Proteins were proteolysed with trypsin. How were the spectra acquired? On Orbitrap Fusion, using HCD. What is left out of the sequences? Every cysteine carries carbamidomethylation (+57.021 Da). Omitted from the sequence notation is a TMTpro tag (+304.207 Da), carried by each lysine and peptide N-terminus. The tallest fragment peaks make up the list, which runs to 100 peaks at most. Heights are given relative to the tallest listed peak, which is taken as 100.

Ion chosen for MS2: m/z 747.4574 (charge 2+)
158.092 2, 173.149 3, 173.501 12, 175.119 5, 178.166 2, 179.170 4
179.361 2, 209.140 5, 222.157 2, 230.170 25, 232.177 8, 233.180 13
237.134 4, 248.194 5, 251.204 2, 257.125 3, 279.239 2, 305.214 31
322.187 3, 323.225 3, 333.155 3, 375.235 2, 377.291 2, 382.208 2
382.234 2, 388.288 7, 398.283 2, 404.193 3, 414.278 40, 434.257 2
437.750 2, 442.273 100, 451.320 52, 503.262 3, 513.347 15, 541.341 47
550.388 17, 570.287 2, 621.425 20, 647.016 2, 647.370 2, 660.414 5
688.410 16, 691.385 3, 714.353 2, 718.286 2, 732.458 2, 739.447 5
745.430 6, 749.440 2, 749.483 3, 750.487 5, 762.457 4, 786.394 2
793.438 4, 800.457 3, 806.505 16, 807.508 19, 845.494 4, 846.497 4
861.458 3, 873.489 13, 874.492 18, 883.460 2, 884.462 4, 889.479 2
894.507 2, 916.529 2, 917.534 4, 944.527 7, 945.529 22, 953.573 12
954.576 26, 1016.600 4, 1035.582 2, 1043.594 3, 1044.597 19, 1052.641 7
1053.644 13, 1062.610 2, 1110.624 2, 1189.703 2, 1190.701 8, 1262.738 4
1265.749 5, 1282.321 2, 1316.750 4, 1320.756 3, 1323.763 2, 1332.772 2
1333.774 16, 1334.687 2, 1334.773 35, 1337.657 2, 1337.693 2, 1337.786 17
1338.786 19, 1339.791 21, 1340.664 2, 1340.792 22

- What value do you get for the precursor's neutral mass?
  Multiplying (m/z − 1.00728) by 2 gives a neutral mass of 1492.900 Da.

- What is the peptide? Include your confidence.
  #1 HVFGQAVK | 99%

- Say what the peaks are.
  257.125 (internal GQA); 305.214 (cleaved tag); 333.155 (internal FGQ); 404.193 (internal FGQA); 414.278 (a1); 442.273 (b1); 451.320 (y1); 513.347 (a2); 541.341 (b2); 550.388 (y2); 621.425 (y3); 660.414 (a3); 688.410 (b3); 732.458 (y4-NH3); 745.430 (b4); 749.483 (y4); 806.505 (y5); 845.494 (a5); 873.489 (b5); 916.529 (a6); 944.527 (b6); 953.573 (y6); 1043.594 (b7); 1052.641 (y7)

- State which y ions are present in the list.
  y1, y2, y3, y4, y5, y6 and y7.